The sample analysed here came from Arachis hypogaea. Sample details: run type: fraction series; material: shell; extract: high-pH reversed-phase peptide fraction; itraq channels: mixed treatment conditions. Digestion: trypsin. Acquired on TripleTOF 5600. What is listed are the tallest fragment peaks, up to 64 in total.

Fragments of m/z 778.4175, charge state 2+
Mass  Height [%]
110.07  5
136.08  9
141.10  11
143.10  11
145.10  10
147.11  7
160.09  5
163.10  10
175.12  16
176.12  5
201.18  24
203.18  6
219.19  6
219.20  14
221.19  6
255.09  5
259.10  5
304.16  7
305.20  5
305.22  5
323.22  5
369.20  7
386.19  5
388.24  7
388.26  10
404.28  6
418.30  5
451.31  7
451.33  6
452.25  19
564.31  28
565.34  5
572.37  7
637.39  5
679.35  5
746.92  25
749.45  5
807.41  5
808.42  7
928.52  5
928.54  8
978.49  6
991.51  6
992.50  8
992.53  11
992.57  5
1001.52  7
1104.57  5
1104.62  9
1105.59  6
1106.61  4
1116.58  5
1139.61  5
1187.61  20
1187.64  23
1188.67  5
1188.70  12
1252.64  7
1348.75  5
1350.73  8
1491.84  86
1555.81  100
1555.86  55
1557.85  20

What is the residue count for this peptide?
Its length is 10 residues.

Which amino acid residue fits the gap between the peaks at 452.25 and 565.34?
Gap 113.09: leucine or isoleucine (L/I), residue mass 113.08.

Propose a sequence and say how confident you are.
[iTRAQ8plex]-M[Oxidation]IALQDFIER - confident

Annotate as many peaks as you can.
175.12	y1
304.16	y2
305.22	tag ion
452.25	b1
564.31	y4
565.34	b2
572.37	b3-64
679.35	y5
749.45	b4
807.41	y6
928.54	b6-64
991.51	y8
992.53	b6
1104.62	y9
1139.61	b7
1188.70	b8-64

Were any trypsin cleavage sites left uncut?
Zero.

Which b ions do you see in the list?
b1, b2, b4, b6 and b7.

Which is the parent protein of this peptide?
Carbamoyl phosphate synthase arginine-specific large chain, chloroplastic (Ahy_A08g039279, A0A445BW99), residues 1168 to 1177.

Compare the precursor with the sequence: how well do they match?
The m/z calculates to 778.4264, so the error is -11.4 ppm.